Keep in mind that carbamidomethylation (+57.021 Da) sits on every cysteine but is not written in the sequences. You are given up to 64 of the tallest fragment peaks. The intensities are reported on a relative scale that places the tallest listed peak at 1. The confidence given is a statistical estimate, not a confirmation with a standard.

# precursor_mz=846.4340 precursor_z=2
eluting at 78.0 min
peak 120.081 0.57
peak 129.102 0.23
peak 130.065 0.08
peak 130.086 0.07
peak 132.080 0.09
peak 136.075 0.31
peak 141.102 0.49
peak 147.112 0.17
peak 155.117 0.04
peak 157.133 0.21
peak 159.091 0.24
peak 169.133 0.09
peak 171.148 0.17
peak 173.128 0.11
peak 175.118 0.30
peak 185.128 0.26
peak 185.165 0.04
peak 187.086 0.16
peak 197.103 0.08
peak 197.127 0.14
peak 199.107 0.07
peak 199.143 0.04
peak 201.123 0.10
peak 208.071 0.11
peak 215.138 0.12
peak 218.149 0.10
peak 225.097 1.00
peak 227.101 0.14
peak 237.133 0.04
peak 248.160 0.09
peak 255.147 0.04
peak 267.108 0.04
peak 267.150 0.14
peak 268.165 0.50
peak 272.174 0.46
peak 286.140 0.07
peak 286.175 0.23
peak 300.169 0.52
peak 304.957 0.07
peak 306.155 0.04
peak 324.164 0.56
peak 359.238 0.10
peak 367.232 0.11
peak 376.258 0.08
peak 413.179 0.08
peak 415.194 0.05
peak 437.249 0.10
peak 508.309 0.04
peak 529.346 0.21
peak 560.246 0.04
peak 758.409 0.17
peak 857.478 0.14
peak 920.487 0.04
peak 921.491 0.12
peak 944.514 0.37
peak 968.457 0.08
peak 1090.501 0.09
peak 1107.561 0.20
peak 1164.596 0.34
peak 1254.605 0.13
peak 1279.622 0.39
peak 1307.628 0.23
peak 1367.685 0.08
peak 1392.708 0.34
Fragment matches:
175.118,y1 +R
359.238,y3 +AL
529.346,y5 +AV
758.409,y7 +ND
857.478,y8 +V
944.514,y9 +S
1107.561,y10 +Y
1164.596,y11 +G
1279.622,y12 +D
1392.708,y13 +L
300.169,b2 +LW
272.174,a2
286.140,int. LDG
415.194,int. WLD
136.075,imm(Y)
159.091,imm(W)
Candidate: LWLDGYSVNDAVALR
Estimated confidence: 99%
Lower-ranked matches: none
PTMs: none | Calculated monoisotopic mass: 1690.8679 Da | Share of listed intensity explained: 35% | Cleavages seen: 10 of 14 | Protein: Acidic fibroblast growth factor intracellular-binding protein (Fibp, Q9JI19) | Position in protein: 22-36 | Order not shown by the fragments: L1-W2, N9-D10, A11-V12, A13-L14

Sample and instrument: In terms of species, the sample is from Mus musculus. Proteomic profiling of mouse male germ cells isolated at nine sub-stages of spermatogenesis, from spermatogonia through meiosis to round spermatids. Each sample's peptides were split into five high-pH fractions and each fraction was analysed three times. Proteins were subjected to digestion with trypsin. Peptides were fragmented with HCD and the spectra were recorded on Q Exactive HF.